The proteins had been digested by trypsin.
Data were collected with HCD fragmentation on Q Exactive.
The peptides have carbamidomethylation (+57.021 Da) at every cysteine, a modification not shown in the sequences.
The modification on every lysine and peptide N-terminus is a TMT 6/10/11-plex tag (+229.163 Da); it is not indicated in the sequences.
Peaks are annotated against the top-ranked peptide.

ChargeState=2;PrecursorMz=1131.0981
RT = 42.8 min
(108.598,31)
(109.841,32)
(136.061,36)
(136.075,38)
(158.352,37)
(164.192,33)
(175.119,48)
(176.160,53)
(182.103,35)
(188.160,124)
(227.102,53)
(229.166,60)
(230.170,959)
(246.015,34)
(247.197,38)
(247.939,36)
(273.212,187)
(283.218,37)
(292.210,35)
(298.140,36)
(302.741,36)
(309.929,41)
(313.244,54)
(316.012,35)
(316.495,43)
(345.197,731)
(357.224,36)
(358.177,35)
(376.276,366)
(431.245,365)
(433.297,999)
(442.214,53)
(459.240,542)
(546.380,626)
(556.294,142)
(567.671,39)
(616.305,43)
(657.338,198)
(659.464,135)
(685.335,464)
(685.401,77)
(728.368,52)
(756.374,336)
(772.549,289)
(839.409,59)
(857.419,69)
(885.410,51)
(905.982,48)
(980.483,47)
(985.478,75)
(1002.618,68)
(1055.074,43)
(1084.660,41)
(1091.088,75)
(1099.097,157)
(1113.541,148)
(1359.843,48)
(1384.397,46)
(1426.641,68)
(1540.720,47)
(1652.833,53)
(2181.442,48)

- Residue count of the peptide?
  It has 16 residues.

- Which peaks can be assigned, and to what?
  {"376.28": "y1 +K", "433.30": "y2 +G", "546.38": "y3 +I", "659.46": "y4 +I", "772.55": "y5 +L", "345.20": "b1 +D", "459.24": "b2 +N", "556.29": "b3 +P", "685.34": "b4 +E", "756.37": "b5 +A", "857.42": "b6 +T", "985.48": "b7 +Q", "1113.54": "b8 +Q", "1084.66": "y8-CH4SO", "442.21": "b2-NH3", "839.41": "b6-H2O", "431.25": "a2", "657.34": "a4", "1099.10": "precursor-CH4SO²⁺", "227.10": "internal PE", "298.14": "internal PEA", "230.17": "cleaved tag"}

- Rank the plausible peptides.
  DNPEATQQM(ox)NDLIIGK [99%]

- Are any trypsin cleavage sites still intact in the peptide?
  There are none.

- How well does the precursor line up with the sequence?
  Theory gives m/z 1131.0960; the error is then +1.8 ppm.